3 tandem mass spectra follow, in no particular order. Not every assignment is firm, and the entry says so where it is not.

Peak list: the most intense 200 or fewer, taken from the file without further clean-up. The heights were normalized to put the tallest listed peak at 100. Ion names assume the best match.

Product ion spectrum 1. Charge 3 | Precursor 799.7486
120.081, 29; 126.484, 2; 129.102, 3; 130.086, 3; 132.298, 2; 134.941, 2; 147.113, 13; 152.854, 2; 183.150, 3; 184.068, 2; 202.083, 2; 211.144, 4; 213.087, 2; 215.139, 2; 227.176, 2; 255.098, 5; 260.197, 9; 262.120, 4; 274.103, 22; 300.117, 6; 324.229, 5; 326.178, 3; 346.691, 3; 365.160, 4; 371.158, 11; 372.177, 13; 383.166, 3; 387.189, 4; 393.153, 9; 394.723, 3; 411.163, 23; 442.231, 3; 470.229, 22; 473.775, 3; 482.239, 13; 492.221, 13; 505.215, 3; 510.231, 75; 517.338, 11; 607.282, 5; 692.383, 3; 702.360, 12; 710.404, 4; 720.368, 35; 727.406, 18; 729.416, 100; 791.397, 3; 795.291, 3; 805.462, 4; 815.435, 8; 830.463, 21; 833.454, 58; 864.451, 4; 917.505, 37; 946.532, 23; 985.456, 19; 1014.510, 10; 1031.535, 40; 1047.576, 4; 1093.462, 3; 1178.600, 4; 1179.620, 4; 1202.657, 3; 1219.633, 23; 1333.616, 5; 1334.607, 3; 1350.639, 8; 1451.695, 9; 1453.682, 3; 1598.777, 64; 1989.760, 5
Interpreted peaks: 147.113 = y1 | 260.197 = y2 | 517.338 = y5 | 729.416 = y7 | 830.463 = y8 | 917.505 = y9 | 1031.535 = y10 | 1178.600 = y11 | 1350.639 = y13 | 1451.695 = y14 | 274.103 = b3 | 411.163 = b4 | 510.231 = b5 | 607.282 = b6 | 720.368 = b7 | 833.454 = b8 | 946.532 = b9 | 473.775 = b9++ | 1047.576 = b10 | 1219.633 = b12 | 129.102 = y1-H2O | 130.086 = y1-NH3 | 1014.510 = y10-NH3 | 1333.616 = y13-NH3 | 393.153 = b4-H2O | 492.221 = b5-H2O | 702.360 = b7-H2O | 815.435 = b8-H2O | 383.166 = a4 | 482.239 = a5 | 805.462 = a8 | 183.150 = int PI-CO | 202.083 = int NS | 211.144 = int PI | 213.087 = int PD | 215.139 = int LT | 227.176 = int II | 262.120 = int FN | 300.117 = int PDS | 324.229 = int PII | 371.158 = int PDSA | 387.189 = int LTGD | 470.229 = int PDSAV | 120.081 = imm(F)
Possible sequences:
1. ESGHVPIILTGDFNSTPDSAVIK (prob. 99%)
Monoisotopic mass: 2396.2224 Da; Share of listed intensity explained: 79%; Protein: Protein angel isoform X1 (LOC113504112, A0A7E5WMR9)

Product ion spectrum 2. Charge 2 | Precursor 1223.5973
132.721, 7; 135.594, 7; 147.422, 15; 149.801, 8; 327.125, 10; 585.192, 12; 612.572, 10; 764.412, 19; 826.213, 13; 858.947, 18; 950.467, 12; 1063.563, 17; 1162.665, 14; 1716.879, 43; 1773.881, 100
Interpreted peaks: 764.412 = y7 | 950.467 = y9 | 1063.563 = y10 | 1716.879 = y16 | 858.947 = y16++ | 1773.881 = y17
Possible sequences:
1. DLNC[+57.0215]AVGPPC[+57.0215]SLVLADGTVFQGR (prob. 60%)

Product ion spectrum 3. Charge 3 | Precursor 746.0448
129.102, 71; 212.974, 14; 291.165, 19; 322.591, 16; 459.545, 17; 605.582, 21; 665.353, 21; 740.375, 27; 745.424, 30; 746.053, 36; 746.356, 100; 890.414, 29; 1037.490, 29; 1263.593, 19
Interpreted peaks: 291.165 = y3 | 890.414 = y8 | 1037.490 = y9 | 740.375 = y13++ | 129.102 = y1-H2O | 665.353 = b12-NH3++
Possible sequences:
1. KGEIQSNLSNKFDDLQQSGK (prob. 60%)

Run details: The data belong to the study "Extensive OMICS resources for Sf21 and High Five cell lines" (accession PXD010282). Species in the dataset: Spodoptera frugiperda and Trichoplusia ni. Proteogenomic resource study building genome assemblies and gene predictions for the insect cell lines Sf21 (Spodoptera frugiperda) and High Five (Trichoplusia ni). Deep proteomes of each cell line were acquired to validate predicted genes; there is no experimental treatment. The protease used was trypsin. The peak lists were processed by MaxQuant, which moves fragments of known charge to their 1+ m/z.